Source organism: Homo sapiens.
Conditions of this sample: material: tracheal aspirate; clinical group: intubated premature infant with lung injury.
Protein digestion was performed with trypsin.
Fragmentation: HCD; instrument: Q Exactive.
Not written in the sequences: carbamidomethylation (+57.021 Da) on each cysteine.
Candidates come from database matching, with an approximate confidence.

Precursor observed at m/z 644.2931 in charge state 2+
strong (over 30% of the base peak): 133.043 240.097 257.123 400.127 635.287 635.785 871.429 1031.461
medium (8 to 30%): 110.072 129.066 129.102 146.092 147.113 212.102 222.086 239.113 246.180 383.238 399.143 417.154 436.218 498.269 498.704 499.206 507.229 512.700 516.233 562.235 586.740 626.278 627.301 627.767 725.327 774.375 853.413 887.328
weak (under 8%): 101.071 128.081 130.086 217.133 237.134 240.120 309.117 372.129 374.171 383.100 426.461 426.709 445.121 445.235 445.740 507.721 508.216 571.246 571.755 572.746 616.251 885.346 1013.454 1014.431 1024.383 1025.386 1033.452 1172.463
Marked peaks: parent-H2O++ M+1 at 635.79, parent-H2O++ at 635.29, y7 at 871.43, immonium C(cam) at 133.04, b2-NH3 at 240.10, y8 at 1031.46, b2 at 257.12, b3-NH3 at 400.13, y7++ at 436.22, b8-H2O++ at 512.70, y3 at 383.24, y8++ at 516.23, b2-H2O at 239.11, y1 at 147.11, immonium H at 110.07, y4 at 498.27, PFEDHV internal at 725.33, y6 at 774.38, y2 at 246.18, b7-H2O at 887.33, b3 at 417.15, y1-H2O at 129.10, y7-H2O at 853.41, b3-H2O at 399.14, b9-H2O++ at 562.24, y8-H2O++ at 507.23, y8-NH3++ at 507.72, y1-NH3 at 130.09, a1 at 101.07, y8-NH3 at 1014.43, y8-H2O at 1013.45, b8-H2O at 1024.38, PFE internal at 374.17, HV internal at 237.13
Top candidate: QQCPFEDHVK (99%)
Error: +0.2 ppm
Share of listed intensity explained: 80%
Backbone bonds with an ion: 7 of 9
Source protein: Albumin (ALB, P02768)
Protein positions: 56-65
Protein's organism: Homo sapiens